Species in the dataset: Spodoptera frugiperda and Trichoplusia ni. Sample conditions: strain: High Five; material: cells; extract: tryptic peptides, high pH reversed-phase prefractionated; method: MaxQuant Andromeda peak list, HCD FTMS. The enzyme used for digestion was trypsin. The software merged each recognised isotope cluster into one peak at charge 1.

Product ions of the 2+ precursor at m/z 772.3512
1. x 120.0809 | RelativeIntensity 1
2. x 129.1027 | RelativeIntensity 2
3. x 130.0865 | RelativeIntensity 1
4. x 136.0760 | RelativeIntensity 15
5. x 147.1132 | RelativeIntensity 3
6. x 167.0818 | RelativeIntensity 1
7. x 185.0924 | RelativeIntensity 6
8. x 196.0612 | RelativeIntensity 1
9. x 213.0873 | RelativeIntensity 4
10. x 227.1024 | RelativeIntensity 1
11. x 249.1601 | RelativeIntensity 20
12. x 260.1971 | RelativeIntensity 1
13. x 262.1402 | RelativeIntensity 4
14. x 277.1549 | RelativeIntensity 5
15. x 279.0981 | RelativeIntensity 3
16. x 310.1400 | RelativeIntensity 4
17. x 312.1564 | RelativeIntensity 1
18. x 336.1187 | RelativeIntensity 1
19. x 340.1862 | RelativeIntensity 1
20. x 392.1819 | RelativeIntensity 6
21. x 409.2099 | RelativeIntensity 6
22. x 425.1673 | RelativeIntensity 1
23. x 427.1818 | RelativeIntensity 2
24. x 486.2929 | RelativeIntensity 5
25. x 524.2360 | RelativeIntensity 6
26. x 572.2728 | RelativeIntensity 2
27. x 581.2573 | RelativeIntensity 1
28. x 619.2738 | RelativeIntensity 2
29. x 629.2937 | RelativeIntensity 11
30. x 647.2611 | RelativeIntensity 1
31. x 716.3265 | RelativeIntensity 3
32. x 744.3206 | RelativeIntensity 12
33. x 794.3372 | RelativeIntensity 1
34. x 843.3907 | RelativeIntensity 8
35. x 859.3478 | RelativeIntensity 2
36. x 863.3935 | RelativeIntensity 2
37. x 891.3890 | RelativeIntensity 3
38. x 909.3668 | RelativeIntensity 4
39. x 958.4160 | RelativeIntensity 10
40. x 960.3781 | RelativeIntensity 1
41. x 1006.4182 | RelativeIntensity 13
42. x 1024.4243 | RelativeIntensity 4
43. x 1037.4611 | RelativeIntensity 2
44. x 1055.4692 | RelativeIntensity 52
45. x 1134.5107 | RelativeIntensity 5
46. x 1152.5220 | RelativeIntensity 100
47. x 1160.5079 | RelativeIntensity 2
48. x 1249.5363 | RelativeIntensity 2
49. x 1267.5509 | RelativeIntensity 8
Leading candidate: LYDPPDVDGYFDK
Probability: 0.99
PTMs: none; Chemical formula: C72H98N14O24; Error: +0.0 ppm; Taxon: Trichoplusia ni
Peak annotations:
147.1132,y(1) +K
262.1402,y(2) +D
409.2099,y(3) +F
572.2728,y(4) +Y
629.2937,y(5) +G
744.3206,y(6) +D
843.3907,y(7) +V
958.4160,y(8) +D
1055.4692,y(9) +P
1152.5220,y(10) +P
1267.5509,y(11) +D
277.1549,b(2) +LY
392.1819,b(3) +D
129.1027,y(1)-H2O
130.0865,y(1)-NH3
1037.4611,y(9)-H2O
1134.5107,y(10)-H2O
1249.5363,y(11)-H2O
249.1601,a(2)
185.0924,DP-CO internal
213.0873,DP internal
279.0981,YD internal
310.1400,DPP internal
312.1564,PDV internal
336.1187,DGY internal
425.1673,DPPD internal
427.1818,PDVD internal
524.2360,PPDVD internal
581.2573,PPDVDG internal
120.0809,immonium F
136.0760,immonium Y